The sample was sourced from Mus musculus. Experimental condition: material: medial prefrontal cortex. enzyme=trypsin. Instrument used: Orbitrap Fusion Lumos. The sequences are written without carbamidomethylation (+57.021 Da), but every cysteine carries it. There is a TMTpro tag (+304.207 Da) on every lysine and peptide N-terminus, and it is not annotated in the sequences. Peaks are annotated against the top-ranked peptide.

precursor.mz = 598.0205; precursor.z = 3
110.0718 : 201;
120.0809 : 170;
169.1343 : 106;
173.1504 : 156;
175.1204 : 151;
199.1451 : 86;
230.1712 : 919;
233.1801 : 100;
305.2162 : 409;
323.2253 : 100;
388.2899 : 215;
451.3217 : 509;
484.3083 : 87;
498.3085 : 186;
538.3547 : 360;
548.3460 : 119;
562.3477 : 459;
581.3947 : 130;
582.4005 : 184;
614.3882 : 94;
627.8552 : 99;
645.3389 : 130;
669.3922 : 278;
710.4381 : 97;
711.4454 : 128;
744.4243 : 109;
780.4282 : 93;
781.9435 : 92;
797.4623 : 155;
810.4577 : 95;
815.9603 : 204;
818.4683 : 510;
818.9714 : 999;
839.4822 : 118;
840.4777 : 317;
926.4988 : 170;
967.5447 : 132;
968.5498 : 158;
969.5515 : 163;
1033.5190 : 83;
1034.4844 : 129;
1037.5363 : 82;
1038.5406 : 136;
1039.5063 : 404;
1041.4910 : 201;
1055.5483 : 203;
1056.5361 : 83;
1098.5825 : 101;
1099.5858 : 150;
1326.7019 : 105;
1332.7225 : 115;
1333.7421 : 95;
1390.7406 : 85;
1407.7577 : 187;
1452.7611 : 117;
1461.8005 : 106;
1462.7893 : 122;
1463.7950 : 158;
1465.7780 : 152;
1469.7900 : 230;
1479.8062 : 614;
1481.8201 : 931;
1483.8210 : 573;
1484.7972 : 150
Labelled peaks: 451.32 = y1 | 538.35 = y2 | 669.39 = y3 | 797.46 = y4 | 926.50 = y5 | 1055.55 = y6 | 498.31 = b3++ | 562.35 = b4++ | 627.86 = b5++ | 780.43 = y4-NH3 | 1037.54 = y6-H2O | 305.22 = cleaved tag
Candidate: KEEQMSK
Probability: 99%
Precursor mass error: +0.8 ppm; Intensity explained: 21%; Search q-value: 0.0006; Measured neutral mass: 1791.040 Da; Order not shown by the fragments: none